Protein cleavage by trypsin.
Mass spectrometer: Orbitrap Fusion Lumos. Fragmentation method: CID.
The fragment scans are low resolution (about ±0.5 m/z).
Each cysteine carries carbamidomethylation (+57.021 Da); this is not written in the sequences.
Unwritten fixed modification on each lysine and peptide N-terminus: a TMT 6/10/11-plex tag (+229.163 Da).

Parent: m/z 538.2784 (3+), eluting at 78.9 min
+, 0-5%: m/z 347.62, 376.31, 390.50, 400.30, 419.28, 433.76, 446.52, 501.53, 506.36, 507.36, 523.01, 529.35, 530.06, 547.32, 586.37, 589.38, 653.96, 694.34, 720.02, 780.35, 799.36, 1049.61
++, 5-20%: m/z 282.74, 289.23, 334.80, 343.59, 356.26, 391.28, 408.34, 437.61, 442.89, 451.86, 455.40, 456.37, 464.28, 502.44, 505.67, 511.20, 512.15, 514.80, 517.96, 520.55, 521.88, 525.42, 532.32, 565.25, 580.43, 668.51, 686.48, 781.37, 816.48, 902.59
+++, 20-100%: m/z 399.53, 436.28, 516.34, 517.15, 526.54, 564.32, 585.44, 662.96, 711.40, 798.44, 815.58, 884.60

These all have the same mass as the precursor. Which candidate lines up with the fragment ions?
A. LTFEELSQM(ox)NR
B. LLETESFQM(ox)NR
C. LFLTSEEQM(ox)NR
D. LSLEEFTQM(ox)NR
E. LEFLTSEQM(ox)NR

B: LLETESFQM(ox)NR. b and y ions matched: 9 for A, 17 for B, 9 for C, 6 for D and 9 for E.

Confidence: very strong, 99%
Fragment matches: 282.74 = y4^2; 289.23 = y2; 356.26 = y5^2; 399.53 = b5-H2O^2 or y6^2; 408.34 = b5^2; 419.28 = y3-NH3; 436.28 = y3; 442.89 = b6-H2O^2; 451.86 = b6^2; 464.28 = y7^2; 514.80 = y8^2; 516.34 = b7-H2O^2; 525.42 = b7^2; 532.32 = prec-H2O^3; 547.32 = y4-NH3; 564.32 = y4; 565.25 = y4 M+1; 585.44 = b3; 586.37 = b3 M+1; 589.38 = b8^2; 662.96 = b9^2; 668.51 = b4-H2O; 686.48 = b4; 694.34 = y5-NH3; 711.40 = y5; 720.02 = b10^2; 781.37 = y6-NH3; 798.44 = y6; 799.36 = y6 M+1; 815.58 = b5; 816.48 = b5 M+1; 884.60 = b6-H2O; 902.59 = b6; 1049.61 = b7